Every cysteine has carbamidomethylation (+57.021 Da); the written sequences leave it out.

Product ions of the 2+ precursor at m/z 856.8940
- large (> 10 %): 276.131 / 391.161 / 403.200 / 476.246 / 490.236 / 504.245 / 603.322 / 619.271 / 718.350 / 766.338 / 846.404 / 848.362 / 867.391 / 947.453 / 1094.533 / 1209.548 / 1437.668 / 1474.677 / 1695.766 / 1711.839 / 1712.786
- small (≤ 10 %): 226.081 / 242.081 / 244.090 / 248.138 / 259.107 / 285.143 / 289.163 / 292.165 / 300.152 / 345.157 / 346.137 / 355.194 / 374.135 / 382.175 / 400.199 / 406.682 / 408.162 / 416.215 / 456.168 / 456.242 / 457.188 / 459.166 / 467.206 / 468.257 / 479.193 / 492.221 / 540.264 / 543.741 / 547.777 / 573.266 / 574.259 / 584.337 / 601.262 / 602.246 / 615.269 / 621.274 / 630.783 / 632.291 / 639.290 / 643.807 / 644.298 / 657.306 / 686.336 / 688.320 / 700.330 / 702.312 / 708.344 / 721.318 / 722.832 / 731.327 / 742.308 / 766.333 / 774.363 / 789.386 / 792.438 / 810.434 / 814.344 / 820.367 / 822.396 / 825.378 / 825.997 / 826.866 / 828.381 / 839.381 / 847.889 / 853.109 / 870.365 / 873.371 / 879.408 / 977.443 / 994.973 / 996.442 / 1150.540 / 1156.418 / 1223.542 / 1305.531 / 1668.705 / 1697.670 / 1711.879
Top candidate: FQDIDFTGADISNNR
Confidence in the match: 99%
Mods: none
Theoretical neutral mass: 1711.7802 Da
Precursor error: -3.9 ppm
Bonds covered: 12 of 14
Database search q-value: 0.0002
Protein match: TonB-dependent receptor (CCNA_01042, A0A0H3C705)
Position in protein: 329-343
Taxon: Caulobacter vibrioides
Neutral mass: 1711.773 Da
Fragment ions:
1712.786	p
846.404	y8
391.161	b3
1209.548	y11
947.453	y9
718.350	y6
490.236	y4
276.131	b2
504.245	b4
603.322	y5
619.271	b5
766.338	b6
403.200	y3
1094.533	y10
867.391	b7
1437.668	y13
789.386	y7
289.163	y2
828.381	y8-H2O
244.090	internal QD
602.246	b5-NH3
847.889	p-H2O²⁺
259.107	b2-NH3
977.443	b9-H2O
601.262	b5-H2O
374.135	b3-NH3
1223.542	b11
774.363	y14-H2O²⁺
300.152	internal ADI
248.138	a2
700.330	y6-H2O

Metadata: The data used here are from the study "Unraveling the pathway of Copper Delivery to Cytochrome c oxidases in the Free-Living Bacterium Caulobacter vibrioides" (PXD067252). This one is from Caulobacter vibrioides NA1000. Recorded for this sample: strain: NA1000; material: whole cells. Enzymatic digestion was performed using trypsin. Spectra were acquired on timsTOF Pro.